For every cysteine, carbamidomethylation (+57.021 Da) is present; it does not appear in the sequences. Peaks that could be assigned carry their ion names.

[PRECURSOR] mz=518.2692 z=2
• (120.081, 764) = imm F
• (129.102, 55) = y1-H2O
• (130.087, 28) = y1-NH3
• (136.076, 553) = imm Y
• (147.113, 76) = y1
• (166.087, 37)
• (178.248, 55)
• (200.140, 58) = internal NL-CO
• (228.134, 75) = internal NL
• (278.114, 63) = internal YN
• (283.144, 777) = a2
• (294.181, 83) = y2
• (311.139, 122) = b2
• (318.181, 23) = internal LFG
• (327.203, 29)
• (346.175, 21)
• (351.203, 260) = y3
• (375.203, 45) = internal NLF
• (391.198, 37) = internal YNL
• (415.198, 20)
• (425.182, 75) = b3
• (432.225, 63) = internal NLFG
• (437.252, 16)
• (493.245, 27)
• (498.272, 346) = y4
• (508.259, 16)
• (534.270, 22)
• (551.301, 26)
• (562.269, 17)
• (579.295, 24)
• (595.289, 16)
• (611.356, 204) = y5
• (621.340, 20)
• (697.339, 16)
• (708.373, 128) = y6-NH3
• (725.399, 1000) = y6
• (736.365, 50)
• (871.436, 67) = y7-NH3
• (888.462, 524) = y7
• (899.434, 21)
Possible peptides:
#1 FYNLFGFK, probability 99%
Modified residues: none
Elemental formula: C54H70N10O11
Monoisotopic mass: 1034.5226 Da
Precursor error: +1.2 ppm
Intensity explained: 93%
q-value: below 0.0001

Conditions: Sample from Moorella thermoacetica ATCC 39073. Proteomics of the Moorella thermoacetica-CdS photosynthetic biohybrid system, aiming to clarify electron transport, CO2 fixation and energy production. Proteins extracted with 1% SDS and 8 M urea, sonicated, trypsin digested, C18 spin column cleanup; EASY-nano-LC 1200 coupled to Orbitrap Fusion Lumos, DDA, label-free. Sample details: strain: ATCC 39073. The proteins were cleaved with trypsin. Which instrument and fragmentation? Orbitrap Fusion Lumos and HCD.